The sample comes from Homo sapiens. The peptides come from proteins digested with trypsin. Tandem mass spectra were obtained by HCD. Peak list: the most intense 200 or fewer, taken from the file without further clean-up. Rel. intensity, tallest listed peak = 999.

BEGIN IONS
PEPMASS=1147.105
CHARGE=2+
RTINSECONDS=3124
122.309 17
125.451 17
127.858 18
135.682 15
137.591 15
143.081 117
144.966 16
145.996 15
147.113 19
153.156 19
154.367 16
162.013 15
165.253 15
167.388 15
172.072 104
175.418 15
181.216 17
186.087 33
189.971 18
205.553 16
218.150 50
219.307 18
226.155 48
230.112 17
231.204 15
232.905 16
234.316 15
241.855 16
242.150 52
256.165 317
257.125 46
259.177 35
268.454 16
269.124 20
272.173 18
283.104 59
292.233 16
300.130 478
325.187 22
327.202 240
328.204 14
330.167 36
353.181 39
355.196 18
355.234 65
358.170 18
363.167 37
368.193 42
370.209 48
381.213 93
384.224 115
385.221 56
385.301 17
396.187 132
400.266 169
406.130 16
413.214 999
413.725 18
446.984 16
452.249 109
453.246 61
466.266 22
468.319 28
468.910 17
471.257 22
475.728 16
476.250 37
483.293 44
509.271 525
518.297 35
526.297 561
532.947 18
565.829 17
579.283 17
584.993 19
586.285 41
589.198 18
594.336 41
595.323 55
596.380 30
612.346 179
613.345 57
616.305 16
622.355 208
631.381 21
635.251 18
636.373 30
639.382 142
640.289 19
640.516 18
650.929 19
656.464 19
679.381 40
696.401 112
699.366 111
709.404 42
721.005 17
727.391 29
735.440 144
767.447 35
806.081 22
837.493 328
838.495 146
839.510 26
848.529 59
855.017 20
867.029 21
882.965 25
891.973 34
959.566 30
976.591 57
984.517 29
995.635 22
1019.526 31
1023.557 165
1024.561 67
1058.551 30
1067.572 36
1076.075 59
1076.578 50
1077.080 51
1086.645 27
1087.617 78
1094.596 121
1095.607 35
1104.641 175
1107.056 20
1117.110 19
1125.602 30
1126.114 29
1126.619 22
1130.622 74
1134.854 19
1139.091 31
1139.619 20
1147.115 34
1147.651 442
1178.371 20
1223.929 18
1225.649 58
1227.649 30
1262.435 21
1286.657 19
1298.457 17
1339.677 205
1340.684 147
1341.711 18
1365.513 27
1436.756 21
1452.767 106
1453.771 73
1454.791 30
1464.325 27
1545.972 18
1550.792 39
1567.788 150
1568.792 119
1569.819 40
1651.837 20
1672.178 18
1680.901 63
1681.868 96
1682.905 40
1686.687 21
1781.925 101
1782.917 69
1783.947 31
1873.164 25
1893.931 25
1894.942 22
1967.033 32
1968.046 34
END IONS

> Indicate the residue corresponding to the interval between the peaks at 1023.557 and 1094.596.
The interval measures 71.039 and matches alanine (A), residue mass 71.037.

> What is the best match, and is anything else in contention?
[Carbamyl]-VLAGQTLDINMAGEPKPDRPK
Estimated confidence: firm, 99%

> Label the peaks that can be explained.
837.493 y7; 256.165 b2; 327.202 b3; 1339.677 y12; 612.346 y5; 400.266 y3; 1023.557 y9; 1567.788 y14; 1340.684 y12 M+1; 838.495 y7 M+1; 1094.596 y10; 1568.792 y14 M+1; 143.081 b1; 384.224 b4; 452.249 int EPKP; 1452.767 y13; 1781.925 y16; 1681.868 b16; 1453.771 y13 M+1; 1782.917 y16 M+1; 1024.561 y9 M+1; 1076.075 y20++; 613.345 y5 M+1; 595.323 b6-H2O; 242.150 int LAG; 1077.080 y20++ M+2; 1076.578 y20++ M+1; 226.155 y2-H2O; 370.209 int LAGQ; 257.125 int AGQ; 594.336 y5-H2O; 330.167 int TLD; 1095.607 y10 M+1; 1019.526 y19++; 1893.931 b18; 1894.942 b18 M+1; 147.113 y1; 355.196 int EPK; 358.170 int AGQT; 328.204 b3 M+1